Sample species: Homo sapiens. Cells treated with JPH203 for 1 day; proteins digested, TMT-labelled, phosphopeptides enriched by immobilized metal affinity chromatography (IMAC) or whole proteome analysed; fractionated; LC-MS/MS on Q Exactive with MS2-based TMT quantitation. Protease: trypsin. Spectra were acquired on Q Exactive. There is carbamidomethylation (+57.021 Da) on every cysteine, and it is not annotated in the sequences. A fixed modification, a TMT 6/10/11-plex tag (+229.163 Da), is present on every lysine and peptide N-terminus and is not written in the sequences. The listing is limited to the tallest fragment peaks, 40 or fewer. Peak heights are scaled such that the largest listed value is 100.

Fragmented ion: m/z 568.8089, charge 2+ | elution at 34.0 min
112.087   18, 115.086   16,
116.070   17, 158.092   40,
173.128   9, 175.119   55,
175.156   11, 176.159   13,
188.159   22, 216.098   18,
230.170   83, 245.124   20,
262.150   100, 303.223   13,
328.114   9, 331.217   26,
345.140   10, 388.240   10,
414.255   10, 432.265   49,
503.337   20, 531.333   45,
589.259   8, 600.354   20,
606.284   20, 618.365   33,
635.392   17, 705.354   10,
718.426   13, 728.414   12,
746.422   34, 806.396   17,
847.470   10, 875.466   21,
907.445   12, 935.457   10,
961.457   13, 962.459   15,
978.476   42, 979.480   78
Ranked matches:
  TTVSQESR - 99%
Modified residues: only the fixed ones
Mass error: -0.3 ppm
Bond coverage: 7 of 7
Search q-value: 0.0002
Protein match: Sperm-associated antigen 5 (SPAG5, Q96R06)
Precursor neutral mass: 1135.603 Da
Labelled peaks:
y2 262.150
tag ion 230.170
y1 175.119
b2 432.265
b3 531.333
y1-17 158.092
b5 746.422
b4 618.365
b1 331.217
b6 875.466
b4-18 600.354
y5 606.284
a3 503.337
y2-17 245.124
SQ internal 216.098
R-17 immonium 112.087
y7 806.396
a5 718.426
a1 303.223
b5-18 728.414
y6 705.354
b2-18 414.255
SQE internal 345.140
a6 847.470
y5-17 589.259